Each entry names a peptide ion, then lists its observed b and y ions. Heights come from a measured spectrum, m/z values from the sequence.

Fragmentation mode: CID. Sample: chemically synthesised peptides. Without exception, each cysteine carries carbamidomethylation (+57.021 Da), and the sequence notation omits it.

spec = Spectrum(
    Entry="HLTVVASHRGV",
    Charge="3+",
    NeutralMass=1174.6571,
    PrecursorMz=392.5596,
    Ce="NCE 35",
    ms2=[(175.108, 10, "y2"), (226.137, 10, "b4²⁺"), (234.638, 360, "y4²⁺"), (251.150, 400, "b2"), (275.671, 80, "b5²⁺"), (278.154, 549, "y5²⁺"), (311.190, 70, "b6²⁺"), (313.672, 619, "y6²⁺"), (331.209, 240, "y3"), (352.198, 80, "b3"), (354.706, 100, "b7²⁺"), (363.206, 330, "y7²⁺"), (412.741, 70, "y8²⁺"), (423.235, 70, "b8²⁺"), (451.266, 869, "b4"), (463.264, 859, "y9²⁺"), (468.268, 609, "y4"), (501.286, 40, "b9²⁺"), (519.806, 410, "y10²⁺"), (529.796, 40, "b10²⁺"), (550.335, 819, "b5"), (555.300, 999, "y5"), (621.372, 310, "b6"), (626.337, 899, "y6"), (708.404, 50, "b7"), (725.405, 110, "y7"), (824.474, 10, "y8")]
)

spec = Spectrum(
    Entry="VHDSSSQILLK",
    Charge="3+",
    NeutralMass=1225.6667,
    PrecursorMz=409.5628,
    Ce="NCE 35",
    ms2=[(130.602, 38, "y2²⁺"), (147.113, 154, "y1"), (243.686, 154, "y4²⁺"), (260.197, 269, "y2"), (263.616, 77, "b5²⁺"), (307.132, 154, "b6²⁺"), (307.715, 230, "y5²⁺"), (351.231, 192, "y6²⁺"), (352.162, 77, "b3"), (371.162, 538, "b7²⁺"), (373.281, 692, "y3"), (427.704, 384, "b8²⁺"), (484.246, 423, "b9²⁺"), (486.365, 999, "y4"), (526.226, 192, "b5"), (540.788, 845, "b10²⁺"), (613.258, 154, "b6"), (614.424, 461, "y5"), (701.456, 77, "y6"), (741.316, 269, "b7"), (854.400, 38, "b8")]
)

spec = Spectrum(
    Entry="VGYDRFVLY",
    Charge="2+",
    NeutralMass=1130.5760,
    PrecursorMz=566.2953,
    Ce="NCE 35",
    ms2=[(182.081, 250, "y1"), (295.165, 509, "y2"), (296.148, 50, "b5²⁺"), (320.160, 10, "b3"), (394.234, 30, "y3"), (419.216, 110, "b7²⁺"), (435.187, 30, "b4"), (475.758, 679, "b8²⁺"), (488.250, 60, "y7²⁺"), (516.761, 20, "y8²⁺"), (541.302, 30, "y4"), (591.289, 40, "b5"), (697.403, 40, "y5"), (738.357, 100, "b6"), (812.430, 50, "y6"), (837.425, 999, "b7"), (950.509, 789, "b8"), (975.493, 50, "y7"), (1032.515, 50, "y8")]
)

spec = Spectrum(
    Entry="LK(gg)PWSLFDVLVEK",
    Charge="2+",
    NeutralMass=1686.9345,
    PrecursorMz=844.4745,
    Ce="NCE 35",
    ms2=[(356.229, 200, "b2"), (488.308, 10, "y4"), (587.376, 30, "y5"), (639.361, 20, "b4"), (666.864, 40, "y11²⁺"), (726.393, 10, "b5"), (787.932, 50, "y12²⁺"), (962.556, 10, "y8"), (1049.588, 40, "y9"), (1101.573, 20, "b8"), (1200.641, 10, "b9"), (1235.667, 10, "y10"), (1332.720, 999, "y11"), (1412.794, 10, "b11")]
)

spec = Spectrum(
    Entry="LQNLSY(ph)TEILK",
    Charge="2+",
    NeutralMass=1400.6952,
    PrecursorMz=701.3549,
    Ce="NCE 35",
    ms2=[(242.150, 330, "b2"), (260.197, 70, "y2"), (356.193, 280, "b3"), (373.281, 50, "y3"), (467.220, 10, "y7²⁺"), (469.277, 210, "b4"), (502.324, 50, "y4"), (523.762, 20, "y8²⁺"), (556.309, 60, "b5"), (580.784, 90, "y9²⁺"), (603.371, 100, "y5"), (644.813, 140, "y10²⁺"), (799.339, 30, "b6"), (846.401, 260, "y6"), (900.386, 40, "b7"), (933.433, 999, "y7"), (1029.429, 50, "b8"), (1046.517, 290, "y8"), (1142.513, 80, "b9"), (1160.560, 869, "y9"), (1255.597, 60, "b10")]
)

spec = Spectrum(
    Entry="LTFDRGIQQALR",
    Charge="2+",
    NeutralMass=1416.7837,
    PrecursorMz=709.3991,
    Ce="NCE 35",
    ms2=[(288.203, 20, "y2"), (359.240, 40, "y3"), (402.224, 20, "b7²⁺"), (466.253, 10, "b8²⁺"), (471.286, 999, "y8²⁺"), (477.234, 20, "b4"), (487.299, 70, "y4"), (528.799, 40, "y9²⁺"), (530.283, 40, "b9²⁺"), (565.801, 60, "b10²⁺"), (602.333, 50, "y10²⁺"), (615.357, 110, "y5"), (622.343, 20, "b11²⁺"), (633.336, 100, "b5"), (652.857, 40, "y11²⁺"), (690.357, 30, "b6"), (728.441, 50, "y6"), (785.463, 340, "y7"), (803.441, 100, "b7"), (931.500, 90, "b8"), (941.564, 10, "y8"), (1059.558, 60, "b9"), (1130.595, 110, "b10"), (1243.679, 250, "b11")]
)

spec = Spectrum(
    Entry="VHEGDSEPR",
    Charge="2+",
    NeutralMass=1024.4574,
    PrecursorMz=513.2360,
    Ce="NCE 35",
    ms2=[(175.119, 70, "y1"), (237.135, 480, "b2"), (272.172, 460, "y2"), (313.132, 20, "b6²⁺"), (366.177, 320, "b3"), (377.654, 20, "b7²⁺"), (395.172, 20, "y7²⁺"), (401.214, 30, "y3"), (463.702, 450, "y8²⁺"), (488.246, 220, "y4"), (538.226, 180, "b5"), (603.273, 50, "y5"), (625.258, 50, "b6"), (660.295, 410, "y6"), (754.300, 290, "b7"), (789.337, 999, "y7"), (851.353, 20, "b8")]
)